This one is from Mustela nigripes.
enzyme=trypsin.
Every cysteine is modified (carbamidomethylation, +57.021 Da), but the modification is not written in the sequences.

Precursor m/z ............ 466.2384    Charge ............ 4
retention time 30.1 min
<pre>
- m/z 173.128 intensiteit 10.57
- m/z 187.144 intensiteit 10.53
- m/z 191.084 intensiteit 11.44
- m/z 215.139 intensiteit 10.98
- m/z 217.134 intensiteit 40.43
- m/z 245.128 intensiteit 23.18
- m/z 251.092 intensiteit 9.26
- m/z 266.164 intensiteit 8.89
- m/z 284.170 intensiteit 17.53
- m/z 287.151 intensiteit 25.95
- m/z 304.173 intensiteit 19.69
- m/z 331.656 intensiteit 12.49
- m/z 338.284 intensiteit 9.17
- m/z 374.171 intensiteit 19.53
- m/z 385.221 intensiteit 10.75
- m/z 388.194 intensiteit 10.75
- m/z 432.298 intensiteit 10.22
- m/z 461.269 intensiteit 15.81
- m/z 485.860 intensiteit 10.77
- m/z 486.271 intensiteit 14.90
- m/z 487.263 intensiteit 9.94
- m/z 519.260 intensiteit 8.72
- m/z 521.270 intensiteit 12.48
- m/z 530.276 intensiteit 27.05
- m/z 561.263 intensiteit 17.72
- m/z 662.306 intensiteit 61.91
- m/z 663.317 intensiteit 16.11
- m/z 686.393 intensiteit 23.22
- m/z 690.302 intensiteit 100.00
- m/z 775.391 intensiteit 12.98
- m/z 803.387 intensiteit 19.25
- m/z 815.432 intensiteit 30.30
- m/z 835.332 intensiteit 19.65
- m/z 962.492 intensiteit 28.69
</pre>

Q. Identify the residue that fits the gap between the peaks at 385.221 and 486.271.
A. gap=101.050; residue=threonine (T); residue mass=101.048

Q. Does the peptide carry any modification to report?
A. No, nothing to report.

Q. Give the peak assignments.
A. {"y2": 284.170, "y3": 385.221, "y4": 486.271, "y6": 686.393, "y7": 815.432, "y8": 962.492, "y9 2+": 530.276, "b2": 304.173, "b4": 561.263, "b5": 690.302, "b6": 803.387, "y2-H2O": 266.164, "y9-H2O 2+": 521.270, "b2-NH3": 287.151, "a5": 662.306, "a6": 775.391, "internal-LT-CO": 187.144, "internal-LT": 215.139, "internal-PF-CO": 217.134, "internal-PF": 245.128, "internal-PFE": 374.171}

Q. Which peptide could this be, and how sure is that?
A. FRPCEIPFESLTTHK
Estimated probability: 99%

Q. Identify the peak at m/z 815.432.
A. The signal at m/z 815.432 is annotated y7: the last 7 residues (ESLTTHK), charge 1+.